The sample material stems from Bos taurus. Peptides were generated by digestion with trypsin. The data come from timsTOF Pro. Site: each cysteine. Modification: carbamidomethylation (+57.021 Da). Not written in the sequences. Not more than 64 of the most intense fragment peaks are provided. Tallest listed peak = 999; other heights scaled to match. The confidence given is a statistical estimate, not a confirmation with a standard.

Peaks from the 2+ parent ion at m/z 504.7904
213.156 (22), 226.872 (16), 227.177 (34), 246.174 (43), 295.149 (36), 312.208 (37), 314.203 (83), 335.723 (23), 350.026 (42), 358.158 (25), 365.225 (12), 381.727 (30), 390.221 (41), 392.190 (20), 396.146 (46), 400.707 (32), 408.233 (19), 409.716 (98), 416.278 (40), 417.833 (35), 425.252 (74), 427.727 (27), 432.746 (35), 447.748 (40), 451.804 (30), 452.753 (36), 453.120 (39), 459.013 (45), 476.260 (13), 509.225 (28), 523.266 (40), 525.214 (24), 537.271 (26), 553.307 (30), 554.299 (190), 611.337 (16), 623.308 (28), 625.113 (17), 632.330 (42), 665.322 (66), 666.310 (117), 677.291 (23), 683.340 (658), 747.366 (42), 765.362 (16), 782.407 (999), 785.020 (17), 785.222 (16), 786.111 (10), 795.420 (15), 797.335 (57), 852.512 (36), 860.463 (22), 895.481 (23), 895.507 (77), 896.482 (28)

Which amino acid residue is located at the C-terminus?
R, arginine.

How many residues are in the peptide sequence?
Length: 8 residues.

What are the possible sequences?
LLVEEIHR
Posterior probability: 0.99

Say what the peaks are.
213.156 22 LV internal
226.872 16 ?
227.177 34 ?
246.174 43 ?
295.149 36 y2-17
312.208 37 ?
314.203 83 ?
335.723 23 ?
350.026 42 ?
358.158 25 VEE internal
365.225 12 ?
381.727 30 ?
390.221 41 ?
392.190 20 ?
396.146 46 ?
400.707 32 ?
408.233 19 y3-17
409.716 98 ?
416.278 40 ?
417.833 35 ?
425.252 74 ?
427.727 27 ?
432.746 35 ?
447.748 40 ?
451.804 30 ?
452.753 36 ?
453.120 39 ?
459.013 45 ?
476.260 13 ?
509.225 28 ?
523.266 40 ?
525.214 24 ?
537.271 26 y4-17
553.307 30 ?
554.299 190 y4
611.337 16 ?
623.308 28 ?
625.113 17 ?
632.330 42 ?
665.322 66 ?
666.310 117 y5-17
677.291 23 ?
683.340 658 y5
747.366 42 ?
765.362 16 ?
782.407 999 y6
785.020 17 ?
785.222 16 ?
786.111 10 ?
795.420 15 ?
797.335 57 ?
852.512 36 ?
860.463 22 ?
895.481 23 ?
895.507 77 ?
896.482 28 ?

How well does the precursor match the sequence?
The error is -10.0 ppm relative to the theoretical m/z of 504.7955.

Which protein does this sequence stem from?
Costars family protein ABRACL (ABRACL, Q3ZBN0), residues 9 to 16 (other genes whose proteins hold it: 1).

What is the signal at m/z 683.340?
It is y5 at m/z 683.340: the last 5 residues (EEIHR), charge 1+.

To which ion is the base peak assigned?
Peak at m/z 782.407, assigned y6: the last 6 residues (VEEIHR), charge 1+.